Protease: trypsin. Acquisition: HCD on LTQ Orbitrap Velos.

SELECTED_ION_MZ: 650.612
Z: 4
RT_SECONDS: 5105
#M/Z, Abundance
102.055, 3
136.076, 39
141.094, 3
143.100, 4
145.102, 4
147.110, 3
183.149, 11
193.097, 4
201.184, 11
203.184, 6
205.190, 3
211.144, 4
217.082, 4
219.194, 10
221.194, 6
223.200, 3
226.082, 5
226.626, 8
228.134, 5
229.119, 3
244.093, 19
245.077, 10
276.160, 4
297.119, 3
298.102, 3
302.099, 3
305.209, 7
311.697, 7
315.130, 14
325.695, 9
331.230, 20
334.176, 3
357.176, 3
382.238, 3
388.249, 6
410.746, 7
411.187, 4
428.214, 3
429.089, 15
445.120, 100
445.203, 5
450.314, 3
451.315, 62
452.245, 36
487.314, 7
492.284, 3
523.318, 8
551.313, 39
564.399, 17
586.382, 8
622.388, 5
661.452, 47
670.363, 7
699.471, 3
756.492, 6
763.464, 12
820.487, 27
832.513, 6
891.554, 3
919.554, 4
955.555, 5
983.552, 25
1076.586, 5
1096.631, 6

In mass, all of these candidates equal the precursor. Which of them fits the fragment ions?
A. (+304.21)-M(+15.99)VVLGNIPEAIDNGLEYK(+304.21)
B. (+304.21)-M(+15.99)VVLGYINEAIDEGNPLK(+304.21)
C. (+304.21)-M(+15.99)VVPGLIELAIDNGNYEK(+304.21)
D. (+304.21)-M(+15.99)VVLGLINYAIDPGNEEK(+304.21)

Answer: B, (+304.21)-M(+15.99)VVLGYINEAIDEGNPLK(+304.21).

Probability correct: 0.99
Fragment matches: 102.06 = immonium E; 136.08 = immonium Y; 183.15 = int. PL-CO; 211.14 = int. PL; 217.08 = int. DE-CO; 226.08 = int. NE-H2O; 228.13 = int. IN; 229.12 = int. ID; 244.09 = int. NE; 245.08 = int. DE; 297.12 = int. NEA-H2O; 302.10 = int. DEG; 305.21 = tag ion; 315.13 = int. NEA; 331.23 = y3^2; 334.18 = int. LGY; 357.18 = int. INE; 388.25 = y4^2; 428.21 = int. INEA; 451.32 = y1; 452.25 = b1; 487.31 = b2-CH4SO; 523.32 = a2; 551.31 = b2; 564.40 = y2; 586.38 = b3-CH4SO; 622.39 = a3; 661.45 = y3; 699.47 = b4-CH4SO; 756.49 = b5-CH4SO; 763.46 = b4; 820.49 = b5; 832.51 = y5; 919.55 = b6-CH4SO; 955.56 = a6; 983.55 = b6; 1076.59 = y7; 1096.63 = b7